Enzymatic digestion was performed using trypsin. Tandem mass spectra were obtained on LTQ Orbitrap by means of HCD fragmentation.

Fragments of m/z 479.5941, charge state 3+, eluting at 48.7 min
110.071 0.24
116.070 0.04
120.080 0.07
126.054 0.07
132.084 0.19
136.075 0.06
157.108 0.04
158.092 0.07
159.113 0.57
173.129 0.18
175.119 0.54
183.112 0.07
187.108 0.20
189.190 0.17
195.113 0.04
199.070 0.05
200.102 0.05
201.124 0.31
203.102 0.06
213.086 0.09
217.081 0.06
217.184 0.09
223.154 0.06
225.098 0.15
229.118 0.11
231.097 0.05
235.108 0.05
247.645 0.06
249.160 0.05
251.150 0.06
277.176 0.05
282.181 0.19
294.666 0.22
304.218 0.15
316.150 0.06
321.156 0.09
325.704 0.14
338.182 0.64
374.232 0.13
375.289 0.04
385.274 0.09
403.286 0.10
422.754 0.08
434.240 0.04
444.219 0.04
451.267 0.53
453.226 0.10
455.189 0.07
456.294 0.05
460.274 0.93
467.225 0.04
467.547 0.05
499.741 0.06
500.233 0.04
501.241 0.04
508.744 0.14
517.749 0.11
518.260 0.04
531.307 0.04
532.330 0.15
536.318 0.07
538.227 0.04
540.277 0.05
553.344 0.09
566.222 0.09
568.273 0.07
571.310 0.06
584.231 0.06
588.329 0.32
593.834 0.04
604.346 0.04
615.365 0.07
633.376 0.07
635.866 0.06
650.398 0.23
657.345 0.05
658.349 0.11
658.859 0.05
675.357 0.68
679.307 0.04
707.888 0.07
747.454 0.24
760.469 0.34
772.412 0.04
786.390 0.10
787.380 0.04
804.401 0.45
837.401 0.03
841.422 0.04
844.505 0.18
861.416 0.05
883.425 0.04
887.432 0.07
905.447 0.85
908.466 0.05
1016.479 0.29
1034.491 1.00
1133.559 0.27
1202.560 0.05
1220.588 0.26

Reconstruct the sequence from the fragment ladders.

A neutral mass of 1435.760 Da follows from the precursor at m/z 479.5941 with charge 3+.

Stepping through the y ions from the C-terminus, beginning from water plus a proton (19.018):
y1 175.119: +156.101 = R
y2 338.182: +163.063 = Y
y3 451.267: +113.085 = L/I
y4 588.329: +137.062 = H
y5 675.357: +87.028 = S
y6 804.401: +129.044 = E
y7 905.447: +101.046 = T
y8 1034.491: +129.044 = E
y9 1133.559: +99.068 = V
y10 1220.588: +87.029 = S
From the last y ion to the whole peptide (MH+): 216.18 = an unresolved gap

The b series goes from the N-terminus, and its starting value is a proton (1.007):
b(n) 217.184: +216.177 = an unresolved gap
b(n) 304.218: +87.034 = S
b(n) 403.286: +99.068 = V
b(n) 532.330: +129.044 = E
b(n) 633.376: +101.046 = T

These singly charged ions give only part of the sequence: {216.177}SVETESHLYR. L stands for leucine or isoleucine, which have the same mass.

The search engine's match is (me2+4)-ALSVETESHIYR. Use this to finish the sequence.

(me2+4)-AL accounts for the 216.177 gap (calc. 216.178).
Peptide mass: 1435.761 Da (calculated).

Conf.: fairly confident
Peak labels: H immonium 110.07, Y immonium 136.08, y1-18 157.11, y1-17 158.09, SV-28 internal 159.11, LS-28 internal 173.13, y1 175.12, LS-18 internal 183.11, SV internal 187.11, a2 189.19, ES-18 internal 199.07, LS internal 201.12, ET-28 internal 203.10, ET-18 internal 213.09, ES internal 217.08, b2 217.18, HI-28 internal 223.15, SH internal 225.10, VE internal 229.12, ET internal 231.10, HI internal 251.15, y4^2 294.67, b3 304.22, SVE internal 316.15, y2-17 321.16, y2 338.18, a4 375.29, b4-18 385.27, b4 403.29, y3-17 434.24, y7-18^2 444.22, y3 451.27, y7^2 453.23, TESH internal 455.19, ESHI internal 467.23, y8-18^2 508.74, y8^2 517.75, b5 532.33, y4 588.33, b6-18 615.37, b6 633.38, y5-18 657.35, y5 675.36, y6-18 786.39, y6-17 787.38, y6 804.40, y7-18 887.43, y7 905.45, y8-18 1016.48, y8 1034.49, y9 1133.56, y10 1220.59